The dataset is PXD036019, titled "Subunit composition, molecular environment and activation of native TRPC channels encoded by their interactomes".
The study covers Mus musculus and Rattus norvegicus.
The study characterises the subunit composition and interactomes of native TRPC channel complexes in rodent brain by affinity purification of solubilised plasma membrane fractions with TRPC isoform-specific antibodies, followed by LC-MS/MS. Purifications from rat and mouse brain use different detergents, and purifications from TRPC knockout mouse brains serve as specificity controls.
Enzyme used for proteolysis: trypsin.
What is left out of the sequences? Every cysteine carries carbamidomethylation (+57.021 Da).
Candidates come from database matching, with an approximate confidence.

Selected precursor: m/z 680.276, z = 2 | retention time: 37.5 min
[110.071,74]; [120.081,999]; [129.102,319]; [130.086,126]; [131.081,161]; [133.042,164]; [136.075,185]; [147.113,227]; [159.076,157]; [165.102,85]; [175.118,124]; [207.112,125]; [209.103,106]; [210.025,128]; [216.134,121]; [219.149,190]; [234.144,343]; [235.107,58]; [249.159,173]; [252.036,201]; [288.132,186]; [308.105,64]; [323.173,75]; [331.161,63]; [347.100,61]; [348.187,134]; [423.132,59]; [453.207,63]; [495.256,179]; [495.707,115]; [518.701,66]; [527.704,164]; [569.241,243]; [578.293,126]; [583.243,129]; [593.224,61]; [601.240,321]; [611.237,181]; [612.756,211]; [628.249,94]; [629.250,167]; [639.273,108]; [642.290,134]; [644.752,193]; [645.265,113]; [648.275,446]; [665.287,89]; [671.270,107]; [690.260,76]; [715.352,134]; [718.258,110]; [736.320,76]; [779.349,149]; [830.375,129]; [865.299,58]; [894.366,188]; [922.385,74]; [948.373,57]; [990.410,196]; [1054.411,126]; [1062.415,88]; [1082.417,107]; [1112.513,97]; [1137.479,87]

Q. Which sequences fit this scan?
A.
1) ASFCDHM(+15.99)FNSK (0.99)

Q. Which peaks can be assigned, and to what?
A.
110.071 Imm-H
120.081 Imm-F
129.102 y1-18
130.086 y1-17
131.081 a2
133.042 Imm-C(cam)
147.113 y1
159.076 b2
207.112 internal SF-28
216.134 y2-18
234.144 y2
235.107 internal SF
288.132 b3-18
308.105 internal FC
331.161 y3-17
348.187 y3
423.132 internal FCD
495.256 y4
495.707 y8-64^2
518.701 y8-18^2
527.704 y8^2
569.241 y9-64^2
578.293 y5-64
601.240 y9^2
612.756 y10-64^2
642.290 y5
644.752 y10^2
648.275 precursor-64^2
671.270 precursor-18^2
690.260 a6
715.352 y6-64
718.258 b6
779.349 y6
830.375 y7-64
865.299 b7
948.373 b8-64
990.410 y8-64
1054.411 y8
1062.415 b9-64
1137.479 y9-64

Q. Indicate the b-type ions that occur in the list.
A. b2, b6 and b7.

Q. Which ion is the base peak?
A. At m/z 120.081 the ion is Imm-F, which denotes the immonium ion of phenylalanine.